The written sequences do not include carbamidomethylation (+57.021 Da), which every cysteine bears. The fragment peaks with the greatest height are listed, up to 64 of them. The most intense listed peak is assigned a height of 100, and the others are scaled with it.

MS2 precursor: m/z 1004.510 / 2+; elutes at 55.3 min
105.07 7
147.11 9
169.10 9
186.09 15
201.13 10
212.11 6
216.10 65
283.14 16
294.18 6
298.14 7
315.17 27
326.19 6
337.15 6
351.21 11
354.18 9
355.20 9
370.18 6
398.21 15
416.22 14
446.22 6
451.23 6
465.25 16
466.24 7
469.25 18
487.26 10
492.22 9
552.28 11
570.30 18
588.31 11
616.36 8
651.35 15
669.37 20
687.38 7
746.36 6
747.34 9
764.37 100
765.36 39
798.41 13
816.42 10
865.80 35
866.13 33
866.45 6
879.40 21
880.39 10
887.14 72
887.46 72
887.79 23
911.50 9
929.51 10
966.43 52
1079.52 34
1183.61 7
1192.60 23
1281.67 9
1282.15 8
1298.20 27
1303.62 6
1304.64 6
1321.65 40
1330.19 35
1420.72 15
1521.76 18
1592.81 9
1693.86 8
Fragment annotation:
147.11 y1
201.13 int VT
216.10 b2
294.18 y2
298.14 b3-NH3
315.17 b3
351.21 y3
398.21 b4-H2O
416.22 b4
465.25 y4
469.25 b5-H2O
487.26 b5
570.30 b6-H2O
588.31 b6
669.37 b7-H2O
687.38 b7
746.36 y7-H2O
747.34 y7-NH3
764.37 y7
798.41 b8-H2O
816.42 b8
879.40 y8
911.50 b9-H2O
929.51 b9
966.43 y9
1079.52 y10
1192.60 y11
1321.65 y12
1420.72 y13
1521.76 y14
1592.81 y15
1693.86 y16
Rank 1: SQVTATVELLSDPSDNGFK (99%)
Molecular formula: C86H138N22O33
Monoisotopic mass: 2006.9797 Da
Order taken from the database: S1-Q2, P13-D15

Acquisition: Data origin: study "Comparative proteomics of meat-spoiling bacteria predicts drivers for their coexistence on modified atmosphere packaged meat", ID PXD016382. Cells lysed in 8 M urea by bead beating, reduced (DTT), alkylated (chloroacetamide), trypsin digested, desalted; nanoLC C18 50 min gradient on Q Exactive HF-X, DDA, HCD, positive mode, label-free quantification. The proteins were cleaved with trypsin. Instrument used: Q Exactive HF-X. Fragmentation used: HCD.